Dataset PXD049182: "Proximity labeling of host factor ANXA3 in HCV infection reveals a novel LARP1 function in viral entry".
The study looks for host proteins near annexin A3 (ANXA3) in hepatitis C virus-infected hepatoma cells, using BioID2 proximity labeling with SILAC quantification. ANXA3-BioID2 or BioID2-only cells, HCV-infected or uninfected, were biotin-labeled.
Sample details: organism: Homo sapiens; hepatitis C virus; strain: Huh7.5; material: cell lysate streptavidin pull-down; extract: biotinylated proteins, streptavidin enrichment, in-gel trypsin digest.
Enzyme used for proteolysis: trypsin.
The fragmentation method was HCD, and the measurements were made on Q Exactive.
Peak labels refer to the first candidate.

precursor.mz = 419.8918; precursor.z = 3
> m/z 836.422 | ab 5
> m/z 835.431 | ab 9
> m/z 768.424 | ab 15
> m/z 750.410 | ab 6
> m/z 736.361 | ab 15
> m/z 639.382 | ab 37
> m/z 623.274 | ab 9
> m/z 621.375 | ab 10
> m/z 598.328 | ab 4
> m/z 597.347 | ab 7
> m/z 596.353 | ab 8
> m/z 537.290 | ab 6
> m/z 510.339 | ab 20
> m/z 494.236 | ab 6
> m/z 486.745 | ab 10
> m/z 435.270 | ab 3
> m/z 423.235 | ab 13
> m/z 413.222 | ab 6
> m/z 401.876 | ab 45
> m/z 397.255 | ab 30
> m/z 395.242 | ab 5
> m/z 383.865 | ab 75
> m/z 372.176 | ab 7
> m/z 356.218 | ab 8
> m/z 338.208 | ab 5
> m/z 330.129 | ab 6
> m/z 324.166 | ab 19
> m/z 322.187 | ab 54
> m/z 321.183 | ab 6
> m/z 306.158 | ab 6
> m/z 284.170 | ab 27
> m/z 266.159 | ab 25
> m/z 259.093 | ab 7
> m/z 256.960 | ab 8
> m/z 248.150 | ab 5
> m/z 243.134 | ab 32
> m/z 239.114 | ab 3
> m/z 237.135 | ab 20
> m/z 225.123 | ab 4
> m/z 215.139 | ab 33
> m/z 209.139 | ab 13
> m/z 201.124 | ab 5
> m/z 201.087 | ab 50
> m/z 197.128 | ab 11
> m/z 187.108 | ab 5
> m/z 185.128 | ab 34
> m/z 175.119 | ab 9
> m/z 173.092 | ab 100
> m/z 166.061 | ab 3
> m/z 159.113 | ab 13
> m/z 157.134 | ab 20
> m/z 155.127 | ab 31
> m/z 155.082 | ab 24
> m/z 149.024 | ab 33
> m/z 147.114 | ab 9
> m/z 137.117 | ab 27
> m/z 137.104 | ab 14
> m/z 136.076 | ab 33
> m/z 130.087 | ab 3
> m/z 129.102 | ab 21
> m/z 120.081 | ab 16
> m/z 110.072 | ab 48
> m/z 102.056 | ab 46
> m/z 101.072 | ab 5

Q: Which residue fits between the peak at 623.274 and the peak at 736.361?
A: The observed gap, 113.087, agrees with the residue mass of leucine or isoleucine (L/I), 113.084.

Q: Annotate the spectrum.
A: 185.128 [y1], 322.187 [y2], 494.236 [y4], 623.274 [y5], 736.361 [y6], 835.431 [y7], 486.745 [y8²⁺], 187.108 [b2], 423.235 [b4], 159.113 [a2], 395.242 [a4], 102.056 [Imm-E], 110.072 [Imm-H]

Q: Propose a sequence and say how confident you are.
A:
1. VSVHVIEGDHR(+10)	99%

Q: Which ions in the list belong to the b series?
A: b2 and b4.

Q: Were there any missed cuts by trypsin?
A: No site was missed.

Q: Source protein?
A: Fatty acid synthase (FASN, P49327, Homo sapiens), residues 2472 to 2482.

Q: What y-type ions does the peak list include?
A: y1, y2, y4, y5, y6, y7 and y8.